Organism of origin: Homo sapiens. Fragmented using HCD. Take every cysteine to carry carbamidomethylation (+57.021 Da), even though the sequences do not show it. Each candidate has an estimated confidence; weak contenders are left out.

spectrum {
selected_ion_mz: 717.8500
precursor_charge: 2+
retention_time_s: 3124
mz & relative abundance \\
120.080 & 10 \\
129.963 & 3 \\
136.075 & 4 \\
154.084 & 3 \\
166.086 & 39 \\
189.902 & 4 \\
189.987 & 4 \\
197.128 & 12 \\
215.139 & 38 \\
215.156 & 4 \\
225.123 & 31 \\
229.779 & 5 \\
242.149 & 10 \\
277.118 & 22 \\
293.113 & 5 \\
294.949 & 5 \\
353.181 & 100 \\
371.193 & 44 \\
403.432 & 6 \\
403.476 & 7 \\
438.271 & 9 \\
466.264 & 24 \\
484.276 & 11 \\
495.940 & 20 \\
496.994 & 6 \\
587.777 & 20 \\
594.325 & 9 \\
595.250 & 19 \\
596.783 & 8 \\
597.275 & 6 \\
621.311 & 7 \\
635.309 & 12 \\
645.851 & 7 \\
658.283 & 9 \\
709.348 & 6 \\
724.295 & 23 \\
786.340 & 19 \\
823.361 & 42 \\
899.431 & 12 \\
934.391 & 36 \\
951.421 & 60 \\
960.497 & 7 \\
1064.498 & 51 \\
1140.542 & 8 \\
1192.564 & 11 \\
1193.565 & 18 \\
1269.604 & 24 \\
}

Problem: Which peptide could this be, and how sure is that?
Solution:
* ELQIQVEHYEF (99%)

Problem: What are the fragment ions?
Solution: imm(F) = 120.080, imm(Y) = 136.075, y1 = 166.086, a2 = 215.139, b2-H2O = 225.123, LQ internal = 242.149, y2-H2O = 277.118, YE internal = 293.113, b3-H2O = 353.181, b3 = 371.193, b4-H2O = 466.264, b4 = 484.276, y9-H2O^2 = 587.777, b5-H2O = 594.325, y4 = 595.250, y9^2 = 596.783, b10^2 = 635.309, y5 = 724.295, y6 = 823.361, y7-NH3 = 934.391, y7 = 951.421, y8 = 1064.498, y9 = 1192.564, b10 = 1269.604

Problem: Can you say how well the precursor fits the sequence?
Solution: The error is +1.9 ppm relative to the theoretical m/z of 717.8486.